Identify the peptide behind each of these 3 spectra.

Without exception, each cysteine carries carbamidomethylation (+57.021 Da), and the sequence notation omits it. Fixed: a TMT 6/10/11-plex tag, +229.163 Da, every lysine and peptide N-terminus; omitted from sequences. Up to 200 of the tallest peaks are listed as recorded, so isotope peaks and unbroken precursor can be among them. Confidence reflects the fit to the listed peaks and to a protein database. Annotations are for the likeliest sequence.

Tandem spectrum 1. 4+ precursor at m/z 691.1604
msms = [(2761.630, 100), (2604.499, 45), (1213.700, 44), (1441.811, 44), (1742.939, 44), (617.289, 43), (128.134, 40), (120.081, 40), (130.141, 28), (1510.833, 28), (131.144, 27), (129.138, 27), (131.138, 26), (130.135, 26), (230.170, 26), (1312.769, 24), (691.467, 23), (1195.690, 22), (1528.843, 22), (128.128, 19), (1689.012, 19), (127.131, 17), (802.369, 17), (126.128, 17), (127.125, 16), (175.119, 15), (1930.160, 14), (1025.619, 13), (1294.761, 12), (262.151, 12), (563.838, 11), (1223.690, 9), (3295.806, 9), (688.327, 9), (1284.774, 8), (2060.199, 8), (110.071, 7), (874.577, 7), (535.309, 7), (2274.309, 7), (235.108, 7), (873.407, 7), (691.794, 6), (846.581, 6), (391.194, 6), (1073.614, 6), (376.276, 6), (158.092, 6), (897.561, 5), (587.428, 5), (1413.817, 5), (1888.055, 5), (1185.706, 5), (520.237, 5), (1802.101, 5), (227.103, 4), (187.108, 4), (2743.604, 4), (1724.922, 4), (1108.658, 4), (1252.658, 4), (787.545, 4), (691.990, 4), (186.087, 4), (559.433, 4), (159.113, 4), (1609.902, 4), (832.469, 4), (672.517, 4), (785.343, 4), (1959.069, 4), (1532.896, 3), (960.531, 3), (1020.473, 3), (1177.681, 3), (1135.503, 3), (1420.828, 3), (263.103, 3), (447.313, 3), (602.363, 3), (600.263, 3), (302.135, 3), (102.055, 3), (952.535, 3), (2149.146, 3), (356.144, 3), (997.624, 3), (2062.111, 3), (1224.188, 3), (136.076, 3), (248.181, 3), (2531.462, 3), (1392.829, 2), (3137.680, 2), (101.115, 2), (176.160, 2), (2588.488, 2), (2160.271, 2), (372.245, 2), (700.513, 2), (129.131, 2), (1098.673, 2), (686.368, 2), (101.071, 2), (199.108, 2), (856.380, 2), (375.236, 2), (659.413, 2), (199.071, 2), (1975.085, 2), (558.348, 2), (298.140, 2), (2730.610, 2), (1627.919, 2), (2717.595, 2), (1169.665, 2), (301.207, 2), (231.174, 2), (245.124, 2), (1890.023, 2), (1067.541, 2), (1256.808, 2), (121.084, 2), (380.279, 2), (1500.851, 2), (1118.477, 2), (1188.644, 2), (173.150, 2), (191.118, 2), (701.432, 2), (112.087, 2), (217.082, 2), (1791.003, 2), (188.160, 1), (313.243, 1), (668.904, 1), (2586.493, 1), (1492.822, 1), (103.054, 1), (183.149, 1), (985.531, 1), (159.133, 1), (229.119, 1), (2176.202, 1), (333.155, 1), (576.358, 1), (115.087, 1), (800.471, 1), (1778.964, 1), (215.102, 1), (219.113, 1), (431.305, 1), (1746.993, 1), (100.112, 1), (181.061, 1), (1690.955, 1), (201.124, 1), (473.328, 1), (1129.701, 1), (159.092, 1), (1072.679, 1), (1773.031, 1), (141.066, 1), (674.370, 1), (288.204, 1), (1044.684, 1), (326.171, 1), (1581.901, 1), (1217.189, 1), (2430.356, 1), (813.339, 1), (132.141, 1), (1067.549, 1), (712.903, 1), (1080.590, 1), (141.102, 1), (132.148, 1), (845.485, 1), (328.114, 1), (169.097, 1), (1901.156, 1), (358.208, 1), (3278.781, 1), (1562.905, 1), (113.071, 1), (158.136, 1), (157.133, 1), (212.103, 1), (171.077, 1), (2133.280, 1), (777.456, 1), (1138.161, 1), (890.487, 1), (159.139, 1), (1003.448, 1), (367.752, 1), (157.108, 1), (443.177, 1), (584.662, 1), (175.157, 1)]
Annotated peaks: 175.119 (y1); 288.204 (y2); 375.236 (y3); 602.363 (y5); 701.432 (y6); 832.469 (y7); 960.531 (y8); 1073.614 (y9); 1188.644 (y10); 845.485 (y13^2); 1791.003 (y14); 1888.055 (y15); 1975.085 (y16); 2062.111 (y17); 587.428 (b1); 700.513 (b2); 787.545 (b3); 874.577 (b4); 1072.679 (b6); 1129.701 (b7); 1689.012 (b10); 1802.101 (b11); 1930.160 (b12); 2160.271 (b14); 2274.309 (b15); 157.108 (y1-H2O); 158.092 (y1-NH3); 358.208 (y3-NH3); 559.433 (a1); 672.517 (a2); 846.581 (a4); 1044.684 (a6); 2761.630 (parent); 101.071 (immonium Q); 112.087 (immonium R-NH3); 230.170 (cleaved tag); 126.128 (tag reporter); 127.125 (tag reporter); 127.131 (tag reporter); 128.128 (tag reporter); 128.134 (tag reporter); 129.131 (tag reporter); 129.138 (tag reporter); 130.135 (tag reporter); 130.141 (tag reporter); 131.138 (tag reporter); 131.144 (tag reporter); 132.141 (tag reporter 13C); 132.148 (tag reporter 13C); 231.174 (cleaved tag 13C)
Sequence: KISSPTGSKDLQMVNISLR
P(correct): 99%

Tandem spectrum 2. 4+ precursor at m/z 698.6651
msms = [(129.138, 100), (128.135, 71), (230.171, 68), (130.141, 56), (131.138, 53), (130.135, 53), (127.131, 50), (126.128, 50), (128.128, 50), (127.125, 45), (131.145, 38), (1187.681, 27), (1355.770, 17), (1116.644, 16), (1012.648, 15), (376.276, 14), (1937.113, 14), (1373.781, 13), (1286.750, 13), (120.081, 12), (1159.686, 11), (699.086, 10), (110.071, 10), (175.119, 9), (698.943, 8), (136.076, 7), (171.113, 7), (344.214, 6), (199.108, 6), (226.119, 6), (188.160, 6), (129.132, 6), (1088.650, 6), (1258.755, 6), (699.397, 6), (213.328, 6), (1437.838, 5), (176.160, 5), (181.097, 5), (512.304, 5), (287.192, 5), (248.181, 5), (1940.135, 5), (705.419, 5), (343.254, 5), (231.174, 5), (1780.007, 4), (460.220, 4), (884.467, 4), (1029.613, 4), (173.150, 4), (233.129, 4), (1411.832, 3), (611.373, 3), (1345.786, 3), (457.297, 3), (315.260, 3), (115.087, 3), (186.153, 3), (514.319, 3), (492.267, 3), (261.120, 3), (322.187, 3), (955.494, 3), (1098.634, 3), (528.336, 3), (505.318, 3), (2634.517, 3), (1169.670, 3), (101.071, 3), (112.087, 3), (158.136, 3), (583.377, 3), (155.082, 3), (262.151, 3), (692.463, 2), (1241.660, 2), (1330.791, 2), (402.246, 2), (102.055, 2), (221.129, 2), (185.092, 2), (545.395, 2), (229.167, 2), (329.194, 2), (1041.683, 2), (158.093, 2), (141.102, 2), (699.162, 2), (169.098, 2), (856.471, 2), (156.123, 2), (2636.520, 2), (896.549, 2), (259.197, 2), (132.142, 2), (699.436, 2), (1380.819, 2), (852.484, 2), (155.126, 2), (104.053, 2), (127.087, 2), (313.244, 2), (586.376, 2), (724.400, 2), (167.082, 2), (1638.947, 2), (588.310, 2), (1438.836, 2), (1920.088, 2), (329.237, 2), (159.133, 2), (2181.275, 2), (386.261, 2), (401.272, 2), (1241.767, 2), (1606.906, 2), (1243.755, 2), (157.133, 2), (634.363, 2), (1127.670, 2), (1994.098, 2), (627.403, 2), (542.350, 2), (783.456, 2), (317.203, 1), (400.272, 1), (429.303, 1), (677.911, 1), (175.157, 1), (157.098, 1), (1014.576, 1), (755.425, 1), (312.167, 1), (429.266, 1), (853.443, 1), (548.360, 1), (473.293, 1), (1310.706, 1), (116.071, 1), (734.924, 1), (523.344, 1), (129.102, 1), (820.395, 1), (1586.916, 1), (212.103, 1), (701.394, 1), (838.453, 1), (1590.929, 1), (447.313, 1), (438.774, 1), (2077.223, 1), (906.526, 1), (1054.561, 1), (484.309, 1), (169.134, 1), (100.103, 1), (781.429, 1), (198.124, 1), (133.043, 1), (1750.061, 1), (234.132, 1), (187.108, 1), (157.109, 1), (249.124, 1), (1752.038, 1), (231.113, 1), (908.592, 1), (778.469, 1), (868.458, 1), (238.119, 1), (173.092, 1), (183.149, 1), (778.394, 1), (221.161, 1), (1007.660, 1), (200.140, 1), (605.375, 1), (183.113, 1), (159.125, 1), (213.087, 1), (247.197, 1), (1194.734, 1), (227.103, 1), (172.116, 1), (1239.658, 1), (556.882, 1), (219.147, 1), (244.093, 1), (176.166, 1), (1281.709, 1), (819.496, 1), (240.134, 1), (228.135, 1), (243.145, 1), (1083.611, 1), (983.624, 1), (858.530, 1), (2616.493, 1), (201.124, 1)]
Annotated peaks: 175.119 (y1); 329.194 (y3); 400.272 (y5^2); 457.297 (y6^2); 1012.648 (y7); 1127.670 (y8); 1380.819 (y11); 1437.838 (y12); 2181.275 (y17); 287.192 (b1); 512.304 (b3); 611.373 (b4); 755.425 (b6); 884.467 (b7); 677.911 (b9^2); 1411.832 (b10); 783.456 (b12^2); 1780.007 (b14); 157.109 (y1-H2O); 158.093 (y1-NH3); 312.167 (y3-NH3); 896.549 (y6-NH3); 2077.223 (y16-NH3); 259.197 (a1); 484.309 (a3); 583.377 (a4); 856.471 (a7); 101.071 (immonium Q); 102.055 (immonium E); 112.087 (immonium R-NH3); 230.171 (cleaved tag); 126.128 (tag reporter); 127.125 (tag reporter); 127.131 (tag reporter); 128.128 (tag reporter); 128.135 (tag reporter); 129.132 (tag reporter); 129.138 (tag reporter); 130.135 (tag reporter); 130.141 (tag reporter); 131.138 (tag reporter); 131.145 (tag reporter); 132.142 (tag reporter 13C); 231.174 (cleaved tag 13C); 1438.836 (y12 13C)
Sequence: GPQVSGELKGPGVDVNLKGPR
P(correct): 90%

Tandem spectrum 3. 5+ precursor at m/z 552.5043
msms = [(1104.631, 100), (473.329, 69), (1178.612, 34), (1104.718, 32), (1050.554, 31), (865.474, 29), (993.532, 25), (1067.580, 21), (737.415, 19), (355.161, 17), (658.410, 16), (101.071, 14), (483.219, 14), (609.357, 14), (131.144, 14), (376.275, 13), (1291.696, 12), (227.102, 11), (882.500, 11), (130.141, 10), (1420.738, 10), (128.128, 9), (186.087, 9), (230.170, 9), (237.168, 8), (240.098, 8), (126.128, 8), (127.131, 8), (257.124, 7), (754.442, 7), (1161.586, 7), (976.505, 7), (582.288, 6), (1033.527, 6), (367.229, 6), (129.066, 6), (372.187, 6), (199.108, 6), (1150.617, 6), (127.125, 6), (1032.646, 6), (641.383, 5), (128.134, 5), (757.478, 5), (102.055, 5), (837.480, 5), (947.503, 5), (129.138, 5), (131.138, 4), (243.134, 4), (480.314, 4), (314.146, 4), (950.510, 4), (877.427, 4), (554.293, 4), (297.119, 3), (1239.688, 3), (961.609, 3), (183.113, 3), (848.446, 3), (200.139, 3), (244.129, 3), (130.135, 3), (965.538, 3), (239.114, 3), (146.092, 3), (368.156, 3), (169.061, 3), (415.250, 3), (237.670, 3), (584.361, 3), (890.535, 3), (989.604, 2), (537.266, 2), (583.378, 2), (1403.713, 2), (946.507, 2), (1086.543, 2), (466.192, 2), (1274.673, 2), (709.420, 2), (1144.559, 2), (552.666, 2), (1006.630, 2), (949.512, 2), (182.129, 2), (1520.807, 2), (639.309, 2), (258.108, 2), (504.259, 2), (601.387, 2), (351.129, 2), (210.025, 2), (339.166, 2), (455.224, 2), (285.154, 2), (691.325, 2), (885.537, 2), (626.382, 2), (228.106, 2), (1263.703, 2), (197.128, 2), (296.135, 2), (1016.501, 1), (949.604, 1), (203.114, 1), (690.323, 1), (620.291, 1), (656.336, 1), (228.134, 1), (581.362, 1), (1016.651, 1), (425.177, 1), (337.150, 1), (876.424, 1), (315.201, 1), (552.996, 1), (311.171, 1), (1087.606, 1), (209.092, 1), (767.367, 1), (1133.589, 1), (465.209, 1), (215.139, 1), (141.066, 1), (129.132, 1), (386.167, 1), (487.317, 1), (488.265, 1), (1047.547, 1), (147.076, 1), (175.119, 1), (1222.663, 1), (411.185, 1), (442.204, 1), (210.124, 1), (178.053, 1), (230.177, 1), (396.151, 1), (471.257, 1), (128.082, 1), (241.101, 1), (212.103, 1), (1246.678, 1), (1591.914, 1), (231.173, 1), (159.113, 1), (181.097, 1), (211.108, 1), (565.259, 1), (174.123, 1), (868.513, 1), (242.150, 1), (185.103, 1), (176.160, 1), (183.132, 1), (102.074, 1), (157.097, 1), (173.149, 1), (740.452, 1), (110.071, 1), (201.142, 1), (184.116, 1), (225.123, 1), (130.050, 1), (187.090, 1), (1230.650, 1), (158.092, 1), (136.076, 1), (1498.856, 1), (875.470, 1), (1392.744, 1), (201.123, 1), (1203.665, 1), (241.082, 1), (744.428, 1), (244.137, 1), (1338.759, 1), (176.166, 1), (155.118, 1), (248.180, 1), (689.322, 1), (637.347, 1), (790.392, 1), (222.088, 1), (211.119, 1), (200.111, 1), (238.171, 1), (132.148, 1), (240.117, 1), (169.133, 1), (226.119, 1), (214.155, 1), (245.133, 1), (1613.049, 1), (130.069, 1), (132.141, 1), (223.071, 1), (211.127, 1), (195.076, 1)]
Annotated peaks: 376.275 (y1); 473.329 (y2); 237.168 (y2^2); 601.387 (y3); 658.410 (y4); 757.478 (y5); 885.537 (y6); 1239.688 (y9); 1338.759 (y10); 367.229 (b1); 480.314 (b2); 609.357 (b3); 737.415 (b4); 865.474 (b5); 993.532 (b6); 1050.554 (b7); 1178.612 (b8); 1291.696 (b9); 1420.738 (b10); 583.378 (y3-H2O); 584.361 (y3-NH3); 641.383 (y4-NH3); 740.452 (y5-NH3); 868.513 (y6-NH3); 1222.663 (y9-NH3); 848.446 (b5-NH3); 976.505 (b6-NH3); 488.265 (b6-H2O^2); 1033.527 (b7-NH3); 1161.586 (b8-NH3); 1274.673 (b9-NH3); 637.347 (b9-H2O^2); 1403.713 (b10-NH3); 581.362 (a3); 709.420 (a4); 837.480 (a5); 965.538 (a6); 1150.617 (a8); 1263.703 (a9); 1392.744 (a10); 157.097 (VG internal); 158.092 (QG-CO internal); 169.133 (VP-CO internal); 186.087 (QG internal); 197.128 (VP internal); 199.108 (PE-CO internal); 200.139 (QV-CO internal); 209.092 (PE-H2O internal); 214.155 (QL-CO internal); 215.139 (LE-CO internal); 225.123 (LE-H2O internal); 226.119 (QP internal); 227.102 (PE internal); 228.134 (QV internal); 240.098 (EQ-H2O internal); 242.150 (QL internal); 243.134 (LE internal); 257.124 (QQ internal); 258.108 (EQ internal); 285.154 (QVG internal); 314.146 (QQG internal); 337.150 (PEQ-H2O internal); 355.161 (PEQ internal); 368.156 (EQQ-H2O internal); 386.167 (EQQ internal); 442.204 (QQQG internal); 483.219 (PEQQ internal); 582.288 (PEQQV internal); 639.309 (PEQQVG internal); 101.071 (immonium Q); 102.055 (immonium E); 110.071 (immonium H); 230.170 (cleaved tag); 126.128 (tag reporter); 127.125 (tag reporter); 127.131 (tag reporter); 128.128 (tag reporter); 128.134 (tag reporter); 129.132 (tag reporter); 129.138 (tag reporter); 130.135 (tag reporter); 130.141 (tag reporter); 131.138 (tag reporter); 131.144 (tag reporter); 102.074 (immonium Q 13C); 132.141 (tag reporter 13C); 132.148 (tag reporter 13C); 187.090 (QG internal 13C); 200.111 (PE-CO internal 13C); 201.142 (QV-CO internal 13C); 228.106 (PE internal 13C); 231.173 (cleaved tag 13C); 237.670 (y2^2 13C); 238.171 (y2^2 13C2); 241.101 (EQ-H2O internal 13C); 244.137 (LE internal 13C)
Sequence: HLEQQQGQLEVPEQQVGQPK
P(correct): 99%

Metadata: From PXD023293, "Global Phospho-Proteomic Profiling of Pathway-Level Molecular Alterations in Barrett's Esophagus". Sample from Homo sapiens. The digestion used trypsin. Run on Q Exactive HF-X. Fragment peaks have been charge-reduced to 1+ wherever their charge could be determined.